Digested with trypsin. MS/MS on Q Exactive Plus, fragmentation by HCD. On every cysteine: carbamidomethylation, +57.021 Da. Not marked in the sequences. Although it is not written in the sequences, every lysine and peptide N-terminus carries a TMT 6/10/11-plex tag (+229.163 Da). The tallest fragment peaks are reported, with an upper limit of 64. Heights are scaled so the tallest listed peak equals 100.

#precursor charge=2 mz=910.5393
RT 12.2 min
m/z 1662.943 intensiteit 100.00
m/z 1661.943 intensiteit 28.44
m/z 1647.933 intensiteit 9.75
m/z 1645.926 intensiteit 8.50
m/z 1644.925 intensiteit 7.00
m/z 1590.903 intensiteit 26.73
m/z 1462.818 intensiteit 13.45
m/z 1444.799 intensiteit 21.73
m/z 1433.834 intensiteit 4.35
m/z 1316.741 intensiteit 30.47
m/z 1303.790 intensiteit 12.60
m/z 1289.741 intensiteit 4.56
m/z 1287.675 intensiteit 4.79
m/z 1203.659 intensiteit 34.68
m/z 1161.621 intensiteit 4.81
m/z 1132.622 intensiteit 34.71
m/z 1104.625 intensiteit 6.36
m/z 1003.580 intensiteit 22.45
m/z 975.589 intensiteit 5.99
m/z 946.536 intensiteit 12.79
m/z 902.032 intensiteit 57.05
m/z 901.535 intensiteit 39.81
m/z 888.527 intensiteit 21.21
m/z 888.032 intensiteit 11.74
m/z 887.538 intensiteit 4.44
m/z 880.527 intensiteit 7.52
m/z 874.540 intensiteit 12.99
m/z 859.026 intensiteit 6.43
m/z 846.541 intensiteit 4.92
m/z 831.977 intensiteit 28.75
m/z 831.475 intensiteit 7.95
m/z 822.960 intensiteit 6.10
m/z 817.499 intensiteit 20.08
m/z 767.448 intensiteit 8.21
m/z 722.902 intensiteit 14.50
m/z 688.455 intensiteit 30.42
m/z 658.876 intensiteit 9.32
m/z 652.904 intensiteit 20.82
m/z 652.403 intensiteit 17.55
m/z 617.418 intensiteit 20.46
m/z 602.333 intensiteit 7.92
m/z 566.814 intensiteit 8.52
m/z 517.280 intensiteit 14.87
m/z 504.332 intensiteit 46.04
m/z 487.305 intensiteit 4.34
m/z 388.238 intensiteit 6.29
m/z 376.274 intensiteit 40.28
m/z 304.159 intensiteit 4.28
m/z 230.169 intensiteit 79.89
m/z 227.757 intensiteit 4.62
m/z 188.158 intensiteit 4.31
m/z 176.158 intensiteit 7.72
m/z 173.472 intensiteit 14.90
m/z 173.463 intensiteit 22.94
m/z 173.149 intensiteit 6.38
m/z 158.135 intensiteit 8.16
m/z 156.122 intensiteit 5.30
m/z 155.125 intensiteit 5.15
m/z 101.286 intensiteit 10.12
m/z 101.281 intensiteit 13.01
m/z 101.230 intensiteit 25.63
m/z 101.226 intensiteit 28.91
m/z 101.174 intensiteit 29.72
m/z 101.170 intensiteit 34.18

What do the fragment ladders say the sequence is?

Converting the precursor at m/z 910.5393 (2+) to neutral mass gives 1819.064 Da.

The y ladder begins at 19.018 (water plus a proton) and is read from the C-terminus:
y1 376.274: +357.256 = K(+229.16)
y2 504.332: +128.058 = Q
y3 617.418: +113.086 = L/I
y4 688.455: +71.037 = A
y5 817.499: +129.044 = E
y6 946.536: +129.037 = E
y7 1303.790: +357.254 = K(+229.16)
What is left from the last y ion to MH+: 516.28 = possibly T + W, after taking off the terminal +229.16 (order not shown)

b ladder, starting at 1.007 for a proton, read from the N-terminus:
b2 388.238: +387.231 = possibly A + S, or G + T, after taking off the terminal +229.16 (order not shown)
b3 517.280: +129.042 = E
b4 874.540: +357.260 = K(+229.16)
b5 1003.580: +129.040 = E
b6 1132.622: +129.042 = E
b7 1203.659: +71.037 = A
b8 1316.741: +113.082 = L/I
b9 1444.799: +128.058 = Q
From the final b ion to the full peptide (MH+, water subtracted): 357.26 = K(+229.16)

Sequence with mass gaps: {387.231}EKEEALQK. Mass does not tell L from I, so L stands for either.

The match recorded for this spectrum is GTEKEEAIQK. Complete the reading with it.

387.231 Da is (tmt)-GT, whose residues add up to 387.232.
Calculated mass 1819.066 Da; observed 1819.064 Da.

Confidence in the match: near certain
Annotated peaks:
- 230.169: intact tag
- 902.032: parent-NH3^2+
- 504.332: y2
- 376.274: y1
- 901.535: parent-H2O^2+
- 1132.622: b6
- 1203.659: b7
- 1316.741: b8
- 688.455: y4
- 1003.580: b5
- 1444.799: b9
- 652.904: y7^2+ isotope
- 617.418: y3
- 817.499: y5
- 652.403: y7^2+
- 517.280: b3
- 722.902: b9^2+
- 874.540: b4
- 946.536: y6
- 1303.790: y7
- 658.876: b8^2+
- 566.814: b6^2+
- 767.448: y9^2+
- 602.333: b7^2+
- 1104.625: a6
- 388.238: b2
- 975.589: a5
- 846.541: a4
- 487.305: y2-NH3